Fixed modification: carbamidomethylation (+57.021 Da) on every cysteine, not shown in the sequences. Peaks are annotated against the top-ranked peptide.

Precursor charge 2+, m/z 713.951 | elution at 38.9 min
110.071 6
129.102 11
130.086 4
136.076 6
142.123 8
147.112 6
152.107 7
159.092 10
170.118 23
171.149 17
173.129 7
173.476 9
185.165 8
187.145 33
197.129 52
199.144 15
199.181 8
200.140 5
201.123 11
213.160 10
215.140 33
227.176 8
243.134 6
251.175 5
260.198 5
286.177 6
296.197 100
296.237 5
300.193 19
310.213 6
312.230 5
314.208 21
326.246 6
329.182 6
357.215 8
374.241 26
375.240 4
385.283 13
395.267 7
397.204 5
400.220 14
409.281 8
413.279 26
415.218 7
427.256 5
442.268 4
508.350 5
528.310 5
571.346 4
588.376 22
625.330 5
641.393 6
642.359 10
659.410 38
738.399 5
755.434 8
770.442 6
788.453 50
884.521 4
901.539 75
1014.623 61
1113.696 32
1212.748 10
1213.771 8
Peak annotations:
147.112,y(1) +K
260.198,y(2) +L
374.241,y(3) +N
588.376,y(4) +K[hydroxyisobutyryl]
659.410,y(5) +A
788.453,y(6) +E
901.539,y(7) +L
1014.623,y(8) +I
1113.696,y(9) +V
215.140,b(2) +LT
314.208,b(3) +V
413.279,b(4) +V
129.102,y(1)-H2O
130.086,y(1)-NH3
357.215,y(3)-NH3
571.346,y(4)-NH3
770.442,y(6)-H2O
442.268,y(7)-H2O(2+)
197.129,b(2)-H2O
296.197,b(3)-H2O
395.267,b(4)-H2O
508.350,b(5)-H2O
187.145,a(2)
385.283,a(4)
171.149,int. VV-CO
173.129,int. TV-CO
185.165,int. VI-CO
199.144,int. VV
199.181,int. IL-CO
201.123,int. TV
213.160,int. VI
227.176,int. IL
243.134,int. LE
286.177,int. AK[hydroxyisobutyryl]
300.193,int. TVV
312.230,int. VVI
326.246,int. VIL
329.182,int. K[hydroxyisobutyryl]N
400.220,int. AK[hydroxyisobutyryl]N
415.218,int. EAK[hydroxyisobutyryl]
427.256,int. ILEA
Possible identities:
  LTVVILEAK[hydroxyisobutyryl]NLK (90%)
Modifications: hydroxyisobutyrylation on K9
Formula: C66H119N15O19
Monoisotopic mass: 1425.8807 Da
Matched intensity: 83%
Bond coverage: 10 of 11
Residues the ladder does not order: L1-T2

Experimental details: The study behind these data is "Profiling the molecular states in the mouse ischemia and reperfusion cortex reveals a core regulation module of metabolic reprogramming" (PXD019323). The specimen is from Mus musculus. Enzyme used for proteolysis: trypsin. Instrument: Q Exactive Plus (fragmentation by HCD).